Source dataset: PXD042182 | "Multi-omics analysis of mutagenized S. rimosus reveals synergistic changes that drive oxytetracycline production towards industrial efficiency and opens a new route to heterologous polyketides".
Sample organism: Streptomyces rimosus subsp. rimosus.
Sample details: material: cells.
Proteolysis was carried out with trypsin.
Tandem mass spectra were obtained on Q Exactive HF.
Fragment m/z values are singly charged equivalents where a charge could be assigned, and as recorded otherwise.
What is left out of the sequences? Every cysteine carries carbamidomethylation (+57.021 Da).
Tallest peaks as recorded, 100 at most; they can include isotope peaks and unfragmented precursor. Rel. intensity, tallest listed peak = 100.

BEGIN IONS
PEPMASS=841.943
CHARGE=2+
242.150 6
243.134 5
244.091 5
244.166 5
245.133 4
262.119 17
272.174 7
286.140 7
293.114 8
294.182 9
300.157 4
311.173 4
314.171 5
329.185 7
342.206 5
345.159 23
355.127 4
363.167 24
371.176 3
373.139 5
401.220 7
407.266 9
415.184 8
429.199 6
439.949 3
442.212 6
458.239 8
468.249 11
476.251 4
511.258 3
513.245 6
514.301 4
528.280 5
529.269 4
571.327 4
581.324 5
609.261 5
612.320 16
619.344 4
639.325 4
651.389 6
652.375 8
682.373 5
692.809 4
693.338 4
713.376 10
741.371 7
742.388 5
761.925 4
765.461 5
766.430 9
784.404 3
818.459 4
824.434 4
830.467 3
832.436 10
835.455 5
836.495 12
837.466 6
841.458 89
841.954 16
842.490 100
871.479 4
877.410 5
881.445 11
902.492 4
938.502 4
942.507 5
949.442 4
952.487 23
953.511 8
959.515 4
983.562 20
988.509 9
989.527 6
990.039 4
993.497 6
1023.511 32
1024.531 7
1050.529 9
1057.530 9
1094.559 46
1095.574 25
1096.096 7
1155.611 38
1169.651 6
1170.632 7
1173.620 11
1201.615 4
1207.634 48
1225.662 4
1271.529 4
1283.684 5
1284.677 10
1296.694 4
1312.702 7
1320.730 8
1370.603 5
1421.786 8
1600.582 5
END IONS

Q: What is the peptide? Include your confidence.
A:
1) FNTLLAAADDLMLFK [99%]

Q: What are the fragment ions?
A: 294.18 is y2 | 407.27 is y3 | 651.39 is y5 | 766.43 is y6 | 881.45 is y7 | 952.49 is y8 | 1023.51 is y9 | 1094.56 is y10 | 1207.63 is y11 | 1320.73 is y12 | 1421.79 is y13 | 262.12 is b2 | 363.17 is b3 | 476.25 is b4 | 345.16 is b3-H2O | 458.24 is b4-H2O | 571.33 is b5-H2O | 311.17 is internal-NTL-H2O | 329.19 is internal-NTL | 373.14 is internal-AADD | 415.18 is internal-ADDL

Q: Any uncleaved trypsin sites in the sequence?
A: None.

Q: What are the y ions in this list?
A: y2, y3, y5, y6, y7, y8, y9, y10, y11, y12 and y13.